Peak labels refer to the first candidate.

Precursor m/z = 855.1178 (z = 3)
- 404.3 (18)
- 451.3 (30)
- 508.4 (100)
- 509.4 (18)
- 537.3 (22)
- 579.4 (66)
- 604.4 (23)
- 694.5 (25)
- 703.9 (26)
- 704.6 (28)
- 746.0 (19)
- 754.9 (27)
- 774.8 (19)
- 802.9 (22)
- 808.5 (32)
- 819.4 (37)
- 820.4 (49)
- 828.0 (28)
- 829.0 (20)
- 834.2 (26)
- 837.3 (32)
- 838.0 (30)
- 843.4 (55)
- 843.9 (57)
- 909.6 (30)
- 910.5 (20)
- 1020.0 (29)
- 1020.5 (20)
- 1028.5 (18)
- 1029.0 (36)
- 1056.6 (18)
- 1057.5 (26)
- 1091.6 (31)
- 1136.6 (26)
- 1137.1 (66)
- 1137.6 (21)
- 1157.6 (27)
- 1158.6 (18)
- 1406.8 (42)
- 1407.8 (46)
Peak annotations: y1+ 451.3, y2+ 508.4, y3+ 579.4, y4+ 694.5, y5+ 808.5, y6+ 909.6, y7+ 1056.6, y8+ 1157.6, y13++ 843.9, b1+ 404.3, b3+ 604.4, b5+ 820.4, b8+ 1091.6, b11+ 1406.8, b11++ 703.9, b12++ 754.9, b13++ 828.0, b17++ 1029.0, b18++ 1057.5, b17-H2O++ or b17-NH3++ 1020.0, y2+ iso1 509.4, y6+ iso1 910.5, y8+ iso1 1158.6, b11+ iso1 1407.8
Matches:
1. (+304.21)-VTVSEGTLTDVTM(+15.99)TNDAGK(+304.21) [near certain, 99%]
PTMs: a TMTpro tag on the N-terminus, oxidation on M13 and a TMTpro tag on K19 | Formula: C95[13C]14H185N23[15N]4O40S | Precursor error: -1.1 ppm | Matched intensity: 64% | Cleavages seen: 13 of 18 | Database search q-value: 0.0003 | Residues the ladder does not order: T2-V3, S4-E5, T7-L8, T9-V11

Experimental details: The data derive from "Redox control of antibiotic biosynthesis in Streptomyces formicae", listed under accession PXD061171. Species: Streptomyces formicae. Conditions of this sample: material: whole-cell biomass; medium: SFM agar; time: 5 days growth. Digested with trypsin. Measured on Orbitrap Eclipse (CID). Low-resolution MS/MS; allow 0.5 m/z on fragment masses.